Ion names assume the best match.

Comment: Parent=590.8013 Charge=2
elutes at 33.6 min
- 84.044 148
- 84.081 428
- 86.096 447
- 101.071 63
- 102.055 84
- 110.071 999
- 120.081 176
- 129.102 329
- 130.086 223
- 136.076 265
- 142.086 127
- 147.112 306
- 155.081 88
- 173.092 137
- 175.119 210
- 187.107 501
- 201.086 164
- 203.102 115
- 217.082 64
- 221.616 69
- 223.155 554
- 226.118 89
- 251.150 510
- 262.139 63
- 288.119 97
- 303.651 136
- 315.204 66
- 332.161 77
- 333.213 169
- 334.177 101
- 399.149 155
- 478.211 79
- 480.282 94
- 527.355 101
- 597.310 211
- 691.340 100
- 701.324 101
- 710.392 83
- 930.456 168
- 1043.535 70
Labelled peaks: immonium K-17 84.081, immonium L/I 86.096, immonium H 110.071, immonium F 120.081, y1-18 129.102, y1-17 130.086, immonium Y 136.076, y1 147.112, internal TD 217.082, a2 223.155, b2 251.150, internal TDA 288.119, y2-18 315.204, y2 333.213, internal FK(cm) 334.177, y3 480.282, b6 701.324, y7 930.456, y8 1043.535
Likeliest peptide: HLTDAYFK(cm)K
Conf.: moderate, 75%
Measured neutral mass: 1179.588 Da

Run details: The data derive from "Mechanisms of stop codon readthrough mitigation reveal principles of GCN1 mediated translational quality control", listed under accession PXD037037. Species listed for the study: Caenorhabditis elegans and Homo sapiens. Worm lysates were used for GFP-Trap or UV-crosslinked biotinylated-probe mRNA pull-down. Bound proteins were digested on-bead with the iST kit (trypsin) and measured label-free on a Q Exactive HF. Proteins were digested with trypsin. MS2 spectra: HCD, acquired on Q Exactive HF.